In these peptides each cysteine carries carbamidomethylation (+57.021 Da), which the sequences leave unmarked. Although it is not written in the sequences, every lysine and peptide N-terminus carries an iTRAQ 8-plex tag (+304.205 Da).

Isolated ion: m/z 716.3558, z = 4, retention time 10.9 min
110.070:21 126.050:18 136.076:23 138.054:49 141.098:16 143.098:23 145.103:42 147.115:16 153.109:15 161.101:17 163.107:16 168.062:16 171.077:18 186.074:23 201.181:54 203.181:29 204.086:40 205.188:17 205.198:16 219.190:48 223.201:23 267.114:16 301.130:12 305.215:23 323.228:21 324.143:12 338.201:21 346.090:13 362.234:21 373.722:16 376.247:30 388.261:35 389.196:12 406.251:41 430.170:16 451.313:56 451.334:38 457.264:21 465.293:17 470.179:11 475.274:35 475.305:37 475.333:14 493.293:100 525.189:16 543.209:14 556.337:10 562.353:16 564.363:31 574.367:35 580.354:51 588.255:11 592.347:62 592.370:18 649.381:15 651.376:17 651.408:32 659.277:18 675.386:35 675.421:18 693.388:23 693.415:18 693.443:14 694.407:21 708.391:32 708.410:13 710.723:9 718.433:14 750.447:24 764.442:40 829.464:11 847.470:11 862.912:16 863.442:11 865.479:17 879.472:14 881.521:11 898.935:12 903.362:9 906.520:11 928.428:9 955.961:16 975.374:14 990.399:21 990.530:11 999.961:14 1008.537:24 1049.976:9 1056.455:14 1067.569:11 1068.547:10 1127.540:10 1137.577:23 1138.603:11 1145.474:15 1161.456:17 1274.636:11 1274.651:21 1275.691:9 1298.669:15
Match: TSVTATSN(+0.98)AGETYHEEEVAEK 85% or TSVTATSNAGETYHEEEVAEK as its M+1 isotope 5%
Deamidation and a 13C precursor both add about 1 Da.
Mods: deamidation on N8
Chemical formula: C107[13C]14H192N30[15N]2O47
Theoretical neutral mass: 2861.4028 Da
Mass error: -3.0 ppm
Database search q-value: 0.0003
Precursor neutral mass: 2861.394 Da
Residues the ladder does not order: T1-S2, G10-Y13, E16-V18
Interpreted peaks for the leading candidate:
ion	m/z
H immonium	110.070
Y immonium	136.076
int. YHE	430.170
y1	451.313
a2	465.293
b2-H2O	475.274
b2	493.293
int. HEEE	525.189
y2-H2O	562.353
a3	564.363
y2	580.354
b3	592.370
y3	651.408
b4-H2O	675.386
b4	693.415
b5	764.442
b6-H2O	847.470
y12(2+)	862.912
b6	865.479
y14(2+)	955.961
y6-H2O	990.530
y6	1008.537
y16(2+)	1049.976
b8	1067.569
y18-NH3(2+)	1127.540
y7	1137.577
b9	1138.603
y8	1274.651

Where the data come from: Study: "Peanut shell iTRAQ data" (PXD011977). This sample is of Arachis hypogaea origin. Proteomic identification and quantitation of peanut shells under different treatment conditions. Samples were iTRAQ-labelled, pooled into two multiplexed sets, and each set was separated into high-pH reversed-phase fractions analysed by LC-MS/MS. The sample: run type: fraction series; material: shell; extract: high-pH reversed-phase peptide fraction; itraq channels: mixed treatment conditions. Digestion of the proteins employed trypsin. Data acquired on TripleTOF 5600.